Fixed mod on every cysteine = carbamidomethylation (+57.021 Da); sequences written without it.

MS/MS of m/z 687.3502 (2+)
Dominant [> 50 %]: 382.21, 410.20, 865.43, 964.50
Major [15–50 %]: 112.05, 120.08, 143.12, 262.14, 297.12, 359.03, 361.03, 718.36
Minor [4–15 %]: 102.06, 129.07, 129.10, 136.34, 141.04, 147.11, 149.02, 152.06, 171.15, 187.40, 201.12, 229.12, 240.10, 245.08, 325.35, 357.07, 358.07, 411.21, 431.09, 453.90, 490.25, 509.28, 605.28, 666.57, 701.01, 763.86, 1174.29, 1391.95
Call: [-17.0265]-QQGIVFLDEVDK (confidence 99%)
Elemental formula: C62H96N14O21 | Precursor error: -1.2 ppm | Explained intensity: 67% | From protein: ATP-dependent clpX-like chaperone, mitochondrial (CLPX, O76031) | Position in protein: 351-362 | Species: Homo sapiens | Observed mass: 1372.686 Da | Residues the ladder does not order: Q1-Q2, E9-V10
Fragment annotation: 147.11 [y1]; 262.14 [y2]; 490.25 [y4]; 605.28 [y5]; 718.36 [y6]; 865.43 [y7]; 964.50 [y8]; 240.10 [b2]; 297.12 [b3]; 410.20 [b4]; 509.28 [b5]; 129.10 [y1-H2O]; 382.21 [a4]; 201.12 [internal LD-CO]; 229.12 [internal LD]; 245.08 [internal DE]; 102.06 [Imm-E]; 120.08 [Imm-F]

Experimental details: Source species: Homo sapiens. Conditions of this sample: run type: fraction series; strain: Hep3B; material: cells; health: hepatocellular carcinoma; method: Q Exactive, data-dependent LC-MS/MS; fraction: fraction 1. Tandem mass spectra were obtained by HCD.